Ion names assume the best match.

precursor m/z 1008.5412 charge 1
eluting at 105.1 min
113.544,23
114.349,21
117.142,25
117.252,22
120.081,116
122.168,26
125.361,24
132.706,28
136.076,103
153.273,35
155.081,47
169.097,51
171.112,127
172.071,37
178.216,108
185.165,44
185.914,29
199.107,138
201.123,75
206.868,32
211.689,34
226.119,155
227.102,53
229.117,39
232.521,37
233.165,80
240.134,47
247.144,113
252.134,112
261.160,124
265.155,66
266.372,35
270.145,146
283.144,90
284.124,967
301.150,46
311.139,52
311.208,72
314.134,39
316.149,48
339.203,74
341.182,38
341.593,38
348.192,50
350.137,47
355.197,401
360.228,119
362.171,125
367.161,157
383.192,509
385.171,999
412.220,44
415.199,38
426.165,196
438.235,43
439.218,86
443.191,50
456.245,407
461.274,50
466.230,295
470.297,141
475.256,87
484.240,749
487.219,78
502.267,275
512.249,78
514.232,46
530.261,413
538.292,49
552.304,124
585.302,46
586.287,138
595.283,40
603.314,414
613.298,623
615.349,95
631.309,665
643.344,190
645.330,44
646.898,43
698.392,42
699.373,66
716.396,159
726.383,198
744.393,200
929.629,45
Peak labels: 265.155 -> y2, 199.107 -> b2, 270.145 -> b3, 385.171 -> b4, 484.240 -> b5, 631.309 -> b6, 744.393 -> b7, 247.144 -> y2-H2O, 360.228 -> y3-H2O, 367.161 -> b4-H2O, 466.230 -> b5-H2O, 613.298 -> b6-H2O, 726.383 -> b7-H2O, 171.112 -> a2, 456.245 -> a5, 603.314 -> a6, 716.396 -> a7, 284.124 -> internal-PAD, 362.171 -> internal-DVF, 383.192 -> internal-PADV, 475.256 -> internal-DVFI, 530.261 -> internal-PADVF, 643.344 -> internal-PADVFI, 120.081 -> immonium F
First choice: TPADVFIVF
Posterior probability: 0.99
Modified residues: none
Mass error: +1.1 ppm
Bond coverage: 6 of 8
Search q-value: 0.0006

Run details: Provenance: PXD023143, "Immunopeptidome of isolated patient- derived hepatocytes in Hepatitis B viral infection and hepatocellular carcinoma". Material from Homo sapiens was analysed. Sample details: extract: HLA-I bound peptides (immunoprecipitation). Digestion enzyme: none used. MS/MS on Orbitrap Fusion Lumos, fragmentation by HCD.